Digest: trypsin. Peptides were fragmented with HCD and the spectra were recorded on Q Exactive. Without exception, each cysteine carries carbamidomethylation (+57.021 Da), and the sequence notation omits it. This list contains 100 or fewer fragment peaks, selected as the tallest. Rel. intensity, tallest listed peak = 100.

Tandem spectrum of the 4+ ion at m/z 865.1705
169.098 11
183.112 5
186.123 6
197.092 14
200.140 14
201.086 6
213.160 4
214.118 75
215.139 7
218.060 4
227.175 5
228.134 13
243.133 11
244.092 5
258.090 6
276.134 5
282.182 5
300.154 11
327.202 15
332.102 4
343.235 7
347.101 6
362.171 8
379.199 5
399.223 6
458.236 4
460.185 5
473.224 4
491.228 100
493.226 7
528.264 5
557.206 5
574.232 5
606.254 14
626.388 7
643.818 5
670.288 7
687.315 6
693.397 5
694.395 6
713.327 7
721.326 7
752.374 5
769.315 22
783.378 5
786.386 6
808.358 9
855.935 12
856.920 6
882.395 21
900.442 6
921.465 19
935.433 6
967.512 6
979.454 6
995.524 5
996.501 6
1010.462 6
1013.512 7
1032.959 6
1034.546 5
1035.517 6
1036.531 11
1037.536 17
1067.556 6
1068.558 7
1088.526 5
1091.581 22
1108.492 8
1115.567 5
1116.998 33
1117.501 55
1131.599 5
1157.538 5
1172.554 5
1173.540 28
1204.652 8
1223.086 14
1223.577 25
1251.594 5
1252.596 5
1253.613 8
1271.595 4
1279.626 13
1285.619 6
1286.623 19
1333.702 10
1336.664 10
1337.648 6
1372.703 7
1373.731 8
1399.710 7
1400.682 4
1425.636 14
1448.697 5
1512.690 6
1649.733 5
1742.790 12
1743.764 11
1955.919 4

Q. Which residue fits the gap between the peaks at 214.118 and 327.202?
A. It works out to 113.084, which fits leucine or isoleucine (L/I) (residue mass 113.084).

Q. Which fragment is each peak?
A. 491.228 y4, 606.254 y5, 769.315 y6, 882.395 y7, 1010.462 y8, 1157.538 y9, 1271.595 y10, 1425.636 y12, 713.327 y12++, 1512.690 y13, 1649.733 y14, 1032.959 y17++, 1116.998 y19++, 1173.540 y20++, 1223.086 y21++, 1279.626 y22++, 1400.682 y24++, 214.118 b2, 327.202 b3, 900.442 b8, 1013.512 b9, 473.224 y4-H2O, 1108.492 y19-NH3++, 197.092 b2-NH3, 996.501 b9-NH3, 1336.664 b24-NH3++, 186.123 a2, 169.098 int PA, 200.140 int NL-CO, 213.160 int LV, 215.139 int EL-CO, 218.060 int GC, 227.175 int LL, 228.134 int NL, 243.133 int EL, 258.090 int PC, 276.134 int FQ, 282.182 int LPA, 332.102 int NGC, 347.101 int GCE, 460.185 int GCEL, 721.326 int PAHFMH, 1117.501 y19++ 13C, 1223.577 y21++ 13C

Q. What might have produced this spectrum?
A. VNLNGCELLVLPAHFMHSPGNFQLYDPCSK
Conf.: 99%